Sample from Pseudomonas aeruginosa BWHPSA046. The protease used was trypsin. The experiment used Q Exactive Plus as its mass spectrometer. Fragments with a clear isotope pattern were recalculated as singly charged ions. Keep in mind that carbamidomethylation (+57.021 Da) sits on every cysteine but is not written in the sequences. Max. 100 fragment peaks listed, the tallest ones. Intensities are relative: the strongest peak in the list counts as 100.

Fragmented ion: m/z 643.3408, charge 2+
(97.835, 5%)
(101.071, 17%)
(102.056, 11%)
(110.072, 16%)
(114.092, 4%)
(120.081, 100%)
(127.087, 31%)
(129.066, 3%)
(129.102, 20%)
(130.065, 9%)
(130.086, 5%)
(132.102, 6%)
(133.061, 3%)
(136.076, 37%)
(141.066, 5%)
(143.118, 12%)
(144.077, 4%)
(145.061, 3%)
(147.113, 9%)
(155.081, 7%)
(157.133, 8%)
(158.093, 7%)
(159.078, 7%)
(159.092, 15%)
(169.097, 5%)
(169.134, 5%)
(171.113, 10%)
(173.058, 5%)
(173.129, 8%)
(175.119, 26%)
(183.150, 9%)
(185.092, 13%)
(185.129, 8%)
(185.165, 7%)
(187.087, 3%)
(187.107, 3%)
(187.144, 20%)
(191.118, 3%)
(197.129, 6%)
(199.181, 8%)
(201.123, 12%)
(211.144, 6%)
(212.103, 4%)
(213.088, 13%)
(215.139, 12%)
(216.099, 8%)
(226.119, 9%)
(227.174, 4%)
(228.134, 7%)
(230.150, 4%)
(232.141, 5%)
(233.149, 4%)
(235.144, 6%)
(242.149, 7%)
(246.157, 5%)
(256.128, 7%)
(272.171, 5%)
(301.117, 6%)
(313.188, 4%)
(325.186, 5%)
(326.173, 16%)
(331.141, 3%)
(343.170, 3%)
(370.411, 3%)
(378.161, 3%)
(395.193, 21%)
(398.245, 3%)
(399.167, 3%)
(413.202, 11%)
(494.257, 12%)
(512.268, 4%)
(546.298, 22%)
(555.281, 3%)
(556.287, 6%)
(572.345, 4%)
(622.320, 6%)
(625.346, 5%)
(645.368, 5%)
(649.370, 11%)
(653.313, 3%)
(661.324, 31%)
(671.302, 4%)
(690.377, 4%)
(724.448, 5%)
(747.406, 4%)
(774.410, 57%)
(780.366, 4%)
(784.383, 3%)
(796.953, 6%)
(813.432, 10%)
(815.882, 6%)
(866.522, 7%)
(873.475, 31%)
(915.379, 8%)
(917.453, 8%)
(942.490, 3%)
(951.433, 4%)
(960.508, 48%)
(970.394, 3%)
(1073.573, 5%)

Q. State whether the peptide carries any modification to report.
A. No, none to report.

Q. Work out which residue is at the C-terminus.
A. R = arginine.

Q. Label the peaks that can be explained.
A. {"y1": 175.119, "y2": 232.141, "y6": 546.298, "y7": 661.324, "y8": 774.410, "y9": 873.475, "y10": 960.508, "b2": 213.088, "b3": 326.173, "b4": 413.202, "b5": 512.268, "b6": 625.346, "y1-NH3": 158.093, "y10-H2O": 942.490, "b4-H2O": 395.193, "b5-H2O": 494.257, "a2": 185.092}

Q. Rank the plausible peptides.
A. DPLSVLDGGSIGR (99%)